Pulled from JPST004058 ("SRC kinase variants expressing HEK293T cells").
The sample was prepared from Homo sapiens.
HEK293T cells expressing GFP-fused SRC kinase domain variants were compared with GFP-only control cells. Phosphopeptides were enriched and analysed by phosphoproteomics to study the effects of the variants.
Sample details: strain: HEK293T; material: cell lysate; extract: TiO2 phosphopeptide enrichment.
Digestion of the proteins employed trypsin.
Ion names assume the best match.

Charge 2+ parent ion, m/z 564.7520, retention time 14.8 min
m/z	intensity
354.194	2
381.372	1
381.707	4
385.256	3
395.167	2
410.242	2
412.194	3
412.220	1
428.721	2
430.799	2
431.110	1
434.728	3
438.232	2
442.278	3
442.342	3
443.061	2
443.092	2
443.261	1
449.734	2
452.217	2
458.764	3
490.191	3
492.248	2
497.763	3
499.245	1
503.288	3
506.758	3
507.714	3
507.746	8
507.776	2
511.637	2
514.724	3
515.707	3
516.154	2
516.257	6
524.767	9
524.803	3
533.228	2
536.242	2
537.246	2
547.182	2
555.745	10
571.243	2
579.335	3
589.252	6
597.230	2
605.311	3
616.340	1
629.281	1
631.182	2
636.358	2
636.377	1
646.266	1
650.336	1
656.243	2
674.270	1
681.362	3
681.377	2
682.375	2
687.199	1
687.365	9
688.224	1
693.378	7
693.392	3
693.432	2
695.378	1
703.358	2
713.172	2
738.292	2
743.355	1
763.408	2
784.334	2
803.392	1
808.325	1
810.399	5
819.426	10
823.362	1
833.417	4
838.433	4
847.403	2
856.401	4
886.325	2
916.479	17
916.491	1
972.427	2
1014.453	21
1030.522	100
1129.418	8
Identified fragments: 385.256 is y3 +PLR, 442.278 is y4 +G, 579.335 is y5 +H, 636.358 is y6 +G, 693.378 is y7 +G, 1014.453 is y10 +PGS(ph), 536.242 is y11^2 +G, 381.707 is y8-H3PO4^2, 819.426 is y9-H3PO4, 916.479 is y10-H3PO4, 395.167 is b6-H3PO4, 589.252 is b8-H3PO4, 646.266 is b9-H3PO4, 856.401 is b11-H3PO4, 555.745 is prec-H2O^2
Putative peptide: GGPGS(ph)GGHGPLR (confidence 99%)
Modifications: phosphorylation on S5 | Theoretical neutral mass: 1127.4873 Da | Bonds covered: 7 of 11 | Organism: Homo sapiens | Measured neutral mass: 1127.489 Da